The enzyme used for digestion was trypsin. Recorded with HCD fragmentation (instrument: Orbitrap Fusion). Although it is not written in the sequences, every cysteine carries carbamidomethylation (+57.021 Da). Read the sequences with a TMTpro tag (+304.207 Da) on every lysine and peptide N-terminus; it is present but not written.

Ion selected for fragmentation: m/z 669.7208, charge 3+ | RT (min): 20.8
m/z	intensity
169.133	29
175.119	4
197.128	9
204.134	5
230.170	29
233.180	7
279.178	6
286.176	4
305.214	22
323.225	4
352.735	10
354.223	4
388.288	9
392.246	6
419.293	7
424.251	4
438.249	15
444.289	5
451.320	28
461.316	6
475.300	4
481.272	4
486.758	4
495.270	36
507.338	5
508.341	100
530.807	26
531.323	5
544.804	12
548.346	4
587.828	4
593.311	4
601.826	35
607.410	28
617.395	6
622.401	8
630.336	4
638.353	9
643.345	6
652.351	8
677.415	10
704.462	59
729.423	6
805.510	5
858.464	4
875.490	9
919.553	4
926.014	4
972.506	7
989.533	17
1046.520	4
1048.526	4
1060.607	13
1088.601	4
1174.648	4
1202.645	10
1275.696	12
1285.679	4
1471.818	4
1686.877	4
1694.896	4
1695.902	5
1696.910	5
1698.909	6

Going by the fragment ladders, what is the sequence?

The precursor ion (m/z 669.7208, charge 3+) has a neutral mass of 2006.141 Da.

Series: y; read from: C-terminus; start: water plus a proton (19.018):
y1 451.320: +432.302 = K(+304.21)
y2 508.341: +57.021 = G
y3 607.410: +99.069 = V
y4 704.462: +97.052 = P
y5 805.510: +101.048 = T
y6 919.553: +114.043 = N
From: last y ion; to: whole peptide (MH+); difference: 1087.59 = a gap that this step does not resolve

b ladder from the N-terminus, baseline proton = 1.007:
b1 461.316: +460.309 = R with the terminal +304.21
b2 548.346: +87.030 = S
b(n) 875.490: +327.144 = a gap that this step does not resolve
b(n) 989.533: +114.043 = N
b(n) 1088.601: +99.068 = V
b(n) 1202.645: +114.044 = N

So far the sequence reads RS<gap 327.144>NVNTPVGK, with masses in place of the unread parts.

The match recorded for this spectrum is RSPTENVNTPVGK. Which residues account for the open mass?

The gap of 327.144 is PTE, calculated 327.143.
Whole peptide: calculated 2006.141 Da, measured 2006.141.

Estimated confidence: 99%
Annotation:
y1: 451.32
y2: 508.34
y3: 607.41
y4: 704.46
y4^2: 352.74
y5: 805.51
y6: 919.55
b1: 461.32
b2: 548.35
b5: 875.49
b5^2: 438.25
b6: 989.53
b6^2: 495.27
b7: 1088.60
b7^2: 544.80
b8: 1202.65
b8^2: 601.83
b9^2: 652.35
b2-17: 531.32
b4-17: 729.42
b5-17: 858.46
b6-17: 972.51
b6-17^2: 486.76
b8-17^2: 593.31
b9-18: 1285.68
b9-18^2: 643.35
a7: 1060.61
a8: 1174.65
int. PV-28: 169.13
int. PV: 197.13
cleaved tag: 305.21